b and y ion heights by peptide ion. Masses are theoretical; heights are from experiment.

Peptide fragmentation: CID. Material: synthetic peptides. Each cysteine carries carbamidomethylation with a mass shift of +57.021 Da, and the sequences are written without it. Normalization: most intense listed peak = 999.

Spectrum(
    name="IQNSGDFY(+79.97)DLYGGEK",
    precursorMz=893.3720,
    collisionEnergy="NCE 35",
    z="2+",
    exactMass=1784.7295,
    mz_values=[276.1554,333.1768,356.1928,390.1983,391.1900,443.2249,500.2463,512.7048,553.2617,586.2390,615.2733,643.7525,666.3457,672.2632,715.7792,762.3417,772.8007,781.3727,836.8300,1005.3713,1024.4023,1120.3983,1171.4707,1233.4824,1286.4977,1343.5192,1396.5457,1430.5511,1453.5671,1510.5886,1544.5941,1639.6312],
    intensity_values=[100,70,80,330,60,70,50,40,330,30,150,80,370,120,120,210,440,280,280,170,619,210,519,120,300,699,260,480,20,70,999,60],
    label=["y(2)","y(3)","b(3)","y(4)","y(7)(2+)","b(4)","b(5)","y(8)(2+)","y(5)","y(9)(2+)","b(6)","y(10)(2+)","y(6)","y(11)(2+)","y(12)(2+)","b(7)","y(13)(2+)","y(7)","y(14)(2+)","b(8)","y(8)","b(9)","y(9)","b(10)","y(10)","y(11)","b(11)","y(12)","b(12)","b(13)","y(13)","b(14)"]
)

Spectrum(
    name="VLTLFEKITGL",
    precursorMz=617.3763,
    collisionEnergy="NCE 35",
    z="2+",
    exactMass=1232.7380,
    mz_values=[189.1234,213.1598,290.1711,314.2074,403.2551,404.2342,427.2915,460.7762,472.7944,511.3000,523.3182,531.3501,551.8290,567.8421,574.3599,660.3926,703.4025,807.4611,831.4974,920.5452,944.5815,1021.5928,1045.6292,1102.6506],
    intensity_values=[110,130,270,160,40,20,100,40,20,260,160,190,150,40,170,430,140,999,90,230,709,639,609,110],
    label=["y(2)","b(2)","y(3)","b(3)","y(4)","y(7)(2+)","b(4)","y(8)(2+)","b(8)(2+)","y(9)(2+)","b(9)(2+)","y(5)","b(10)(2+)","y(10)(2+)","b(5)","y(6)","b(6)","y(7)","b(7)","y(8)","b(8)","y(9)","b(9)","b(10)"]
)

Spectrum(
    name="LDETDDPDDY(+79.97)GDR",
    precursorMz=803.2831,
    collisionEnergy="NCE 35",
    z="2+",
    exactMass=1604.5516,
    mz_values=[347.1674,358.1609,459.2086,516.6689,574.2355,590.1970,624.7062,689.2625,705.2239,746.7410,786.3152,820.2509,901.3422,917.3036,1016.3691,1032.3306,1147.3575,1248.4053,1259.3988,1316.4202,1431.4471],
    intensity_values=[50,40,80,20,110,120,40,500,120,50,809,40,40,999,60,270,180,180,30,20,30],
    label=["y(3)","b(3)","b(4)","y(8)(2+)","b(5)","y(4)","y(10)(2+)","b(6)","y(5)","y(12)(2+)","b(7)","y(6)","b(8)","y(7)","b(9)","y(8)","y(9)","y(10)","b(10)","b(11)","b(12)"]
)

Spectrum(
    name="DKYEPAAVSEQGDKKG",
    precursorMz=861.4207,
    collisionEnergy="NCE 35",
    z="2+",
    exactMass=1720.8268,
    mz_values=[332.2292,407.1925,504.2776,509.7618,536.2351,593.8068,632.3362,633.2878,658.3281,704.3250,739.8597,759.8572,761.3788,775.3621,803.9072,823.9047,848.4108,874.4305,947.4792,961.4625,1018.5164,1089.5535,1090.5051,1186.6062,1218.5637,1275.5852,1315.6488,1390.6121,1478.7122,1518.7070],
    intensity_values=[90,70,30,10,180,90,70,20,60,80,250,30,30,80,579,340,220,100,170,10,100,40,80,999,40,30,190,300,100,80],
    label=["y(3)","b(3)","y(5)","y(10)(2+)","b(4)","y(12)(2+)","y(6)","b(5)","y(13)(2+)","b(6)","y(14)(2+)","b(14)(2+)","y(7)","b(7)","y(15)(2+)","b(15)(2+)","y(8)","b(8)","y(9)","b(9)","y(10)","y(11)","b(10)","y(12)","b(11)","b(12)","y(13)","b(13)","y(14)","b(14)"]
)

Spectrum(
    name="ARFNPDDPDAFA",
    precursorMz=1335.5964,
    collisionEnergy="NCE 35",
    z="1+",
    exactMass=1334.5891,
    mz_values=[489.2568,701.3365,816.3635,1028.4432,1246.5487,1264.5593],
    intensity_values=[10,190,999,200,20,10],
    label=["b(4)","b(6)","b(7)","b(9)","b(11)","y(11)"]
)

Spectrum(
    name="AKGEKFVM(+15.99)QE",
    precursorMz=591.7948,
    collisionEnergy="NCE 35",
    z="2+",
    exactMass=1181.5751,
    mz_values=[200.1394,257.1608,257.6528,276.1190,386.2034,423.1544,454.2390,463.7180,492.2288,514.2984,518.2682,522.2228,556.2762,661.3668,669.2913,760.4352,797.3862,907.4706,926.4288,983.4503,1035.5292],
    intensity_values=[219,31,250,219,156,406,125,125,62,343,780,94,468,94,187,624,281,656,125,999,125],
    label=["b(2)","b(3)","b(5)(2+)","y(2)","b(4)","y(3)","b(8)(2+)","y(7)(2+)","y(8)(2+)","b(5)","b(9)(2+)","y(4)","y(9)(2+)","b(6)","y(5)","b(7)","y(6)","b(8)","y(7)","y(8)","b(9)"]
)

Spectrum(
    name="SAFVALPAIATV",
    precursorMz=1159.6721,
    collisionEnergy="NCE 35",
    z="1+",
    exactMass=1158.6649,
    mz_values=[476.2504,571.3450,589.3344,684.4291,686.3872,755.4662,757.4243,854.5346,870.5084,941.5455,1001.6030,1042.5931],
    intensity_values=[50,789,260,100,60,80,390,40,999,909,30,969],
    label=["b(5)","y(6)","b(6)","y(7)","b(7)","y(8)","b(8)","y(9)","b(9)","b(10)","y(10)","b(11)"]
)

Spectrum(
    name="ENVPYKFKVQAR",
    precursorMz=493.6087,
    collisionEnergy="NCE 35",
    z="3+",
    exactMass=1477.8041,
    mz_values=[237.1452,244.0928,246.1561,301.1927,343.1612,374.2146,438.7743,439.7240,473.2831,520.3060,568.8324,601.3780,617.3350,618.3666,675.3881,748.4464],
    intensity_values=[30,50,20,10,20,90,40,30,140,80,999,30,20,100,40,20],
    label=["y(4)(2+)","b(2)","y(2)","y(5)(2+)","b(3)","y(3)","y(7)(2+)","b(7)(2+)","y(4)","y(8)(2+)","y(9)(2+)","y(5)","b(10)(2+)","y(10)(2+)","y(11)(2+)","y(6)"]
)

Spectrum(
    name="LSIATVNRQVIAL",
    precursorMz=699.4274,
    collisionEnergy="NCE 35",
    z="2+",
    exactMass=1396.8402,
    mz_values=[203.1390,316.2231,385.2445,415.2915,486.2922,492.2853,541.8195,543.3501,585.3607,598.3615,633.8801,642.8853,813.4941,855.5047,912.5625,983.5632,1013.6102,1082.6317,1084.6473,1195.7157,1197.7313,1266.7528],
    intensity_values=[20,70,20,20,20,90,729,50,120,999,989,40,110,50,40,80,50,509,50,180,10,20],
    label=["y(2)","y(3)","b(4)","y(4)","b(5)","b(9)(2+)","b(10)(2+)","y(5)","b(6)","b(11)(2+)","b(12)(2+)","y(12)(2+)","y(7)","b(8)","y(8)","b(9)","y(9)","b(10)","y(10)","b(11)","y(11)","b(12)"]
)

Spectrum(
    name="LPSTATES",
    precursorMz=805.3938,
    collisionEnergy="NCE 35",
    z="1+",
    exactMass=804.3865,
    mz_values=[298.1761,336.1401,399.2238,407.1772,470.2609,508.2249,571.3086,595.2570,692.3098,700.3512],
    intensity_values=[40,30,80,20,440,100,270,60,240,999],
    label=["b(3)","y(3)","b(4)","y(4)","b(5)","y(5)","b(6)","y(6)","y(7)","b(7)"]
)

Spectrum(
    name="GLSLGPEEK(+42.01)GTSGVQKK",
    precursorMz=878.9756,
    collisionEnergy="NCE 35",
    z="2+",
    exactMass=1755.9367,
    mz_values=[258.1448,275.2078,371.2289,403.2664,428.2504,487.7851,502.3347,505.7613,525.3031,552.3064,556.2852,559.3562,599.8011,616.8277,628.3119,646.3882,654.3457,665.3541,677.8461,693.8648,741.8754,747.4359,750.4069,783.3883,793.9229,804.4574,805.9229,850.4649,953.4938,974.5629,1010.5153,1103.6055,1111.5630,1198.5950,1232.6481,1255.6165,1329.7009,1354.6849,1386.7223,1482.7434,1499.8064,1586.8384,1610.8384],
    intensity_values=[20,40,20,60,50,30,30,40,50,30,20,100,20,20,20,210,80,709,30,909,100,180,669,80,999,559,120,160,60,460,20,290,60,30,60,10,589,80,549,90,20,10,60],
    label=["b(3)","y(2)","b(4)","y(3)","b(5)","y(9)(2+)","y(4)","b(10)(2+)","b(6)","y(10)(2+)","b(11)(2+)","y(5)","b(12)(2+)","y(11)(2+)","b(13)(2+)","y(6)","b(7)","y(12)(2+)","b(14)(2+)","y(13)(2+)","b(15)(2+)","y(7)","y(14)(2+)","b(8)","y(15)(2+)","y(8)","b(16)(2+)","y(16)(2+)","b(9)","y(9)","b(10)","y(10)","b(11)","b(12)","y(11)","b(13)","y(12)","b(14)","y(13)","b(15)","y(14)","y(15)","b(16)"]
)

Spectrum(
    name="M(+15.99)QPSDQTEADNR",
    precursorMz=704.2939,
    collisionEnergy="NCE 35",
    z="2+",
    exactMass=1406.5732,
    mz_values=[276.1013,289.1619,373.1540,404.1888,475.2259,566.7469,575.2130,604.2686,705.3162,804.3193,833.3748,933.3618,948.4017,1004.3989,1035.4337,1119.4259,1132.4866,1260.5450],
    intensity_values=[200,120,10,40,90,210,50,50,20,70,50,20,90,30,30,40,999,10],
    label=["b(2)","y(2)","b(3)","y(3)","y(4)","y(10)(2+)","b(5)","y(5)","y(6)","b(7)","y(7)","b(8)","y(8)","b(9)","y(9)","b(10)","y(10)","y(11)"]
)